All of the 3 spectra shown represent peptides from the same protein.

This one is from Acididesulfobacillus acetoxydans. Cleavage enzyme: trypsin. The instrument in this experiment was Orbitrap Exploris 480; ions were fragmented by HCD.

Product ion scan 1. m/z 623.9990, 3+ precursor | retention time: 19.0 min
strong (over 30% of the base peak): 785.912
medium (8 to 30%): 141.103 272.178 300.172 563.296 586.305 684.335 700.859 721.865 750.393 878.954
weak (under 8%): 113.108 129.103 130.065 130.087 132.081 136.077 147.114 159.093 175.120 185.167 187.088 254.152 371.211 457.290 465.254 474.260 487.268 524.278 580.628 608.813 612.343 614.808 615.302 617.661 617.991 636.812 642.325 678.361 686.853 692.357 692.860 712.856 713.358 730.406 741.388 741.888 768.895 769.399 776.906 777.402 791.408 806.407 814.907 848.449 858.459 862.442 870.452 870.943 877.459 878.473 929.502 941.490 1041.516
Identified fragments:
ion	m/z
y(1) +K	147.114
y(4) +PGW	487.268
y(6) +SR	730.406
y(7) +Q	858.459
y(8) +A	929.502
y(8)^2	465.254
y(12)^2	700.859
y(13)^2 +V	750.393
y(14)^2 +A	785.912
y(14)^3	524.278
y(15)^2 +W	878.954
y(15)^3	586.305
b(2) +LW	300.172
b(3) +A	371.211
b(8)	941.490
b(12)^2	692.357
b(14)^2 +PG	769.399
b(15)^2 +W	862.442
y(1)-18	129.103
y(1)-17	130.087
y(9)-17	1041.516
y(13)-18^2	741.388
y(13)-17^2	741.888
y(14)-18^2	776.906
y(14)-17^2	777.402
a(2)	272.178
precursor-18^3	617.991
W immonium	159.093
b(12)^2 M+1	692.860
Proposed peptide: LWAVGREEAQSRPGWK
Probability correct: 99%

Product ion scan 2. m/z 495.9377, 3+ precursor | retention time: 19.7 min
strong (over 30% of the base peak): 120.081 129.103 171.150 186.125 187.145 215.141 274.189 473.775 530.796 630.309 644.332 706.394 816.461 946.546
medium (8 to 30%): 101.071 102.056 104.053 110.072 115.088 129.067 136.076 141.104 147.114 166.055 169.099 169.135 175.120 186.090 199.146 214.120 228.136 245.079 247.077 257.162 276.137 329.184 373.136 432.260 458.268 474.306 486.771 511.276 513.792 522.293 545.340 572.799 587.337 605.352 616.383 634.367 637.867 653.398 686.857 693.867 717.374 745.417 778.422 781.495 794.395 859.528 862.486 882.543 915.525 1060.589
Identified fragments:
ion	m/z
y(1) +R	175.120
y(3) +KE	432.260
y(4) +L	545.340
y(5) +A	616.383
y(6) +E	745.417
y(7) +A	816.461
y(8) +V	915.525
y(8)^2	458.268
y(9)^2 +Q	522.293
y(11)^2 +DE	644.332
y(12)^2 +V	693.867
b(2) +VV	199.146
y(9)-17^2	513.792
a(2)	171.150
int. DEQ	373.136
Q immonium	101.071
E immonium	102.056
Proposed peptide: VVDEQVAEALKER
Probability correct: 99%
Likely interfering peptide: GAGVTMSLVR, charge 2, m/z 495.78; its peaks: b(2) 129.067, b(3) 186.090, y(2) 274.189, y(4) 474.306, y(6) 706.394, y(8) 862.486

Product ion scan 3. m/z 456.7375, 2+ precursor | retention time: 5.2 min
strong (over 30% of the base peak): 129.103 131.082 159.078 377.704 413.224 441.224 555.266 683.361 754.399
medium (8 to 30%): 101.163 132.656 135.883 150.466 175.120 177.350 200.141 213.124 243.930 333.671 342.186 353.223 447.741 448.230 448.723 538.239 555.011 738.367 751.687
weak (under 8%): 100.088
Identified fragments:
ion	m/z
y(1) +R	175.120
y(3) +HE	441.224
y(4) +N	555.266
y(5) +K	683.361
y(5)^2	342.186
y(6) +A	754.399
y(6)^2	377.704
y(7)^2 +A	413.224
b(2) +SA	159.078
y(4)-17	538.239
y(5)-17^2	333.671
a(2)	131.082
precursor-17^2	448.230
int. AK	200.141
Proposed peptide: SAAKNHER
Probability correct: 99%

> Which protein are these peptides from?
Bifunctional purine biosynthesis protein PurH (purH, A0A8S0VWK8).

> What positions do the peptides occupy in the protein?
SAAKNHER (132-139), VVDEQVAEALKER (310-322), LWAVGREEAQSRPGWK (348-363).

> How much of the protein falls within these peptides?
37 out of 510 residues (7%).